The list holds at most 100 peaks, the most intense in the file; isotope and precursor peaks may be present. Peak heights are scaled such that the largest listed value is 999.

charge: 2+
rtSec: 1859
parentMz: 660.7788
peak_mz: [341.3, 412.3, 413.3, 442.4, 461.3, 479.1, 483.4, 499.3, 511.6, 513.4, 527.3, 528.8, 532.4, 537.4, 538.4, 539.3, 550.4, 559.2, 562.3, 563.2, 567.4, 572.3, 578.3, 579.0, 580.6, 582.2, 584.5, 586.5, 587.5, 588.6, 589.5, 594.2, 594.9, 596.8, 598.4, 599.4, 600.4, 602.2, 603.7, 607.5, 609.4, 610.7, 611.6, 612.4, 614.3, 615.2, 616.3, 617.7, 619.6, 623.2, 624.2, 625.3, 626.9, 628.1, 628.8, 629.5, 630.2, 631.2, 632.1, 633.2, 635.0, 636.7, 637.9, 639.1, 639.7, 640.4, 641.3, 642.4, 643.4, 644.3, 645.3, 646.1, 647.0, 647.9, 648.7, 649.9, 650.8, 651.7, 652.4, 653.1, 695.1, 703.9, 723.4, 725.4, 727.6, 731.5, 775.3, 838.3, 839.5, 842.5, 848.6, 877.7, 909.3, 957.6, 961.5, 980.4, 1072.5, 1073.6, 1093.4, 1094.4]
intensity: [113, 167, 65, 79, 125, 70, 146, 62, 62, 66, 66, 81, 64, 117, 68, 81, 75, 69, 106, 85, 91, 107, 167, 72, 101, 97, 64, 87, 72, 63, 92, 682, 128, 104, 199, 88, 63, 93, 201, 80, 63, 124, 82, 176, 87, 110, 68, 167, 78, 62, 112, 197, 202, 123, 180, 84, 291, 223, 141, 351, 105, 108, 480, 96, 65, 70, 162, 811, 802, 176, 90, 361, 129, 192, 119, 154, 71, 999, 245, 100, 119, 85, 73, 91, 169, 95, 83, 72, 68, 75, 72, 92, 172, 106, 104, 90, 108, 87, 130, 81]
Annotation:
479.1	y4
594.2	y5
838.3	y7
909.3	y8
980.4	y9
1093.4	y10
341.3	b3
412.3	b4
483.4	b5
598.4	b6
842.5	b8
957.6	b9
1072.5	b10
651.7	parent-H2O 2+
413.3	b4 M+1
599.4	b6 M+1
1073.6	b10 M+1
1094.4	y10 M+1
Leading candidate: VKLAADEDDDDD
Probability correct: 99%
Modified residues: none
Calculated monoisotopic mass: 1319.5365 Da
Precursor error: +5.0 ppm
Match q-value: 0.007
From protein: Nucleophosmin (NPM1, P06748)
Residues whose order the peaks leave open: V1-K2

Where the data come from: The sample under study is from Homo sapiens. The enzyme used for digestion was trypsin. Instrument and fragmentation method: LTQ Orbitrap Velos, CID. Fragments were measured at unit resolution, so match them within 0.5 m/z.